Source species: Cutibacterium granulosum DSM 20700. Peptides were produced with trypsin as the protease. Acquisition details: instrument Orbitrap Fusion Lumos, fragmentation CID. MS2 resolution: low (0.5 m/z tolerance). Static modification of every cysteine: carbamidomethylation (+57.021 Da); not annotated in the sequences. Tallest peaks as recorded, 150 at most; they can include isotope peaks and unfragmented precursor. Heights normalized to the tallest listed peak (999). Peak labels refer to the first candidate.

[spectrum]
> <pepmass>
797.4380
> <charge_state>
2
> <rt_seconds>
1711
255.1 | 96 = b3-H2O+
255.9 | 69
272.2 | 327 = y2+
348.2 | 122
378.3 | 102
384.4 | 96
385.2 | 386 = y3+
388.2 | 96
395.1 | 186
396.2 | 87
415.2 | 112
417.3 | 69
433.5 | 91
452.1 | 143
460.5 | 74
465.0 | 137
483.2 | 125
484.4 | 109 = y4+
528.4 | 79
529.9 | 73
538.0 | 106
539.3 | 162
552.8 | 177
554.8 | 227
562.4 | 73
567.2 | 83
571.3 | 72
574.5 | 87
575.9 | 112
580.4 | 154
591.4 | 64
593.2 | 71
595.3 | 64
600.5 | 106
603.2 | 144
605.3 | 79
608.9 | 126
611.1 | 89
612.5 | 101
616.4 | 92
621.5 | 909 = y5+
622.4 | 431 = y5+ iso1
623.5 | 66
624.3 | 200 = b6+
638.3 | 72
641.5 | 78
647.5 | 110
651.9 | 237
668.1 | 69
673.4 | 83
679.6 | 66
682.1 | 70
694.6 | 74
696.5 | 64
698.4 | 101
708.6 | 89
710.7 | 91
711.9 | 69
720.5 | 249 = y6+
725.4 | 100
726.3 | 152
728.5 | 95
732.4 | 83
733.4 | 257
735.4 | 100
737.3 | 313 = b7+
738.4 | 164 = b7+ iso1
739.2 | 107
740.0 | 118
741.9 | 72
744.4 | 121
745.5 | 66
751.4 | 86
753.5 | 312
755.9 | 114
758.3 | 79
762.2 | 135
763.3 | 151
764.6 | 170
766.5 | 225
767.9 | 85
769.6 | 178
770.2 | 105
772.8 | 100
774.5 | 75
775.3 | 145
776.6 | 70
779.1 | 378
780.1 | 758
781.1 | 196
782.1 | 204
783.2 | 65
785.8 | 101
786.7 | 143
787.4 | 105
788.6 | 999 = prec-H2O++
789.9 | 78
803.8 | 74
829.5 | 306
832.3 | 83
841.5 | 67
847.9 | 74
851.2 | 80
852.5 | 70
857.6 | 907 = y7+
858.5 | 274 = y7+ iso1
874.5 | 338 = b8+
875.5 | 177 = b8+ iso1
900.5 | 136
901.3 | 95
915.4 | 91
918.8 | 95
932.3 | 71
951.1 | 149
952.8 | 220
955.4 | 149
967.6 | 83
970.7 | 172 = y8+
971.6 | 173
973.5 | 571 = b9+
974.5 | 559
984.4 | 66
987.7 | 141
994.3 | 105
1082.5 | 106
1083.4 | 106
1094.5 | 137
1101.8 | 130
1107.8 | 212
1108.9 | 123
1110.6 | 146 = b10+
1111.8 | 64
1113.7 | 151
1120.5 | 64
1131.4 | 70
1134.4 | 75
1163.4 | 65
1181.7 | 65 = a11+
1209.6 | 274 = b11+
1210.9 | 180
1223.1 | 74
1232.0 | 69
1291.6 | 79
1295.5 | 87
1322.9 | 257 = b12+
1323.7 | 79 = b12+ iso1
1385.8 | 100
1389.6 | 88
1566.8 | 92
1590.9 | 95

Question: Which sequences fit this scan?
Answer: GQSVDHLHVHVIPR
Match confidence: high

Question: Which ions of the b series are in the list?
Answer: b6, b7, b8, b9, b10, b11 and b12.

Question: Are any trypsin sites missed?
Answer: There are none.

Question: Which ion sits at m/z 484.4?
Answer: m/z 484.4 corresponds to y4+, i.e. the last 4 residues (VIPR), charge 1+.